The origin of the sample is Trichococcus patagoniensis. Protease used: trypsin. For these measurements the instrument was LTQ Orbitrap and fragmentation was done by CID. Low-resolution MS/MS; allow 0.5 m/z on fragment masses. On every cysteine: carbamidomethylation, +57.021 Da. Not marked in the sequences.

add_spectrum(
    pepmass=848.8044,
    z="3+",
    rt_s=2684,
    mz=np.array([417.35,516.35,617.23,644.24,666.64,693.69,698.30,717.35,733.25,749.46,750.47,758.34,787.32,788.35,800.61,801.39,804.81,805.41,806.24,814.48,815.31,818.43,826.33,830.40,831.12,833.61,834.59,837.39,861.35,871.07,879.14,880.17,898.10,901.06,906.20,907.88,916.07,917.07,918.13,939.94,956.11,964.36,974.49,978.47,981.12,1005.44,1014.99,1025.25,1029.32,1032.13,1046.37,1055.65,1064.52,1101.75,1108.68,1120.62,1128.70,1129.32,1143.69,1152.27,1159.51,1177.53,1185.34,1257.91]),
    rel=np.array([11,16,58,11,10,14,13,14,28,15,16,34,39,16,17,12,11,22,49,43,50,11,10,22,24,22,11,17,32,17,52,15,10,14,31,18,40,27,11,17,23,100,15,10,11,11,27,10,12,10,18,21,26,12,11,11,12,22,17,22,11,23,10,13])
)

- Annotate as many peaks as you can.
  - 617.23: y5
- 787.32: y7
- 693.69: y12²⁺
- 906.20: y16²⁺
- 1108.68: y19²⁺
- 1152.27: y20²⁺
- 733.25: b6
- 861.35: b7
- 1046.37: b9
- 1159.51: b10
- 644.24: b11²⁺
- 758.34: b13²⁺
- 815.31: b14²⁺
- 879.14: b15²⁺
- 907.88: b16²⁺
- 964.36: b17²⁺
- 1014.99: b18²⁺
- 1064.52: b19²⁺
- 1029.32: y9 or b9-NH3
- 788.35: y7 isotope

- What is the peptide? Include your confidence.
  KISQYIQGQIQNNLEGITVELR
Est. probability: 0.99

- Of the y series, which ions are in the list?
  y5, y7, y12, y16, y19 and y20.